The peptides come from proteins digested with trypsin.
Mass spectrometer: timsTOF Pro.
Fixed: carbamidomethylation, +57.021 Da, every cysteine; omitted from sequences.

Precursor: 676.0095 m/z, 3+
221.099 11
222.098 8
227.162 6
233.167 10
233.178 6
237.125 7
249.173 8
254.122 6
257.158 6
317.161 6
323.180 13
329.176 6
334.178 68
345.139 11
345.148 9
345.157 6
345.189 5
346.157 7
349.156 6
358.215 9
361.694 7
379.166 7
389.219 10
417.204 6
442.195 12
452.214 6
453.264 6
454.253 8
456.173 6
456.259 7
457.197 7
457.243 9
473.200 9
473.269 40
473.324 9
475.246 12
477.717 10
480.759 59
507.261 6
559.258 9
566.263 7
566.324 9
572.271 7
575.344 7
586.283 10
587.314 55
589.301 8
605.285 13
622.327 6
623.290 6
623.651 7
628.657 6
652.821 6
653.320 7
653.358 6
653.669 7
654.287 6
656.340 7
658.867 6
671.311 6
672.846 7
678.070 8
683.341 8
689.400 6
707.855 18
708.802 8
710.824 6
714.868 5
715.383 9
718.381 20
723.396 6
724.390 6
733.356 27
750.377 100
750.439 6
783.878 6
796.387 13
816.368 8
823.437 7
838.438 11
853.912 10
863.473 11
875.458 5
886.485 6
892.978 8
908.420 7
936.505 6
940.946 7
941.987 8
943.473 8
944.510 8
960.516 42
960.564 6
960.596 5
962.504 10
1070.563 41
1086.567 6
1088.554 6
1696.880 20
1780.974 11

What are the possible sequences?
{"GYIFIQTDQPIYNPTQK": "99%"}

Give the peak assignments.
- 334.178: b3
- 345.139: internal-QTD
- 358.215: y3-H2O
- 389.219: internal-FIQ
- 442.195: internal-TDQP
- 473.200: internal-QTDQ
- 473.269: y4
- 480.759: y8++
- 587.314: y5
- 652.821: y11++
- 653.320: y11++ iso1
- 707.855: y12-H2O++
- 733.356: y6-NH3
- 750.377: y6
- 823.437: b7
- 863.473: y7
- 943.473: y8-NH3
- 960.516: y8
- 1070.563: y9-H2O
- 1088.554: y9

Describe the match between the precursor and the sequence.
Calculated m/z 676.0142 implies an error of -6.9 ppm.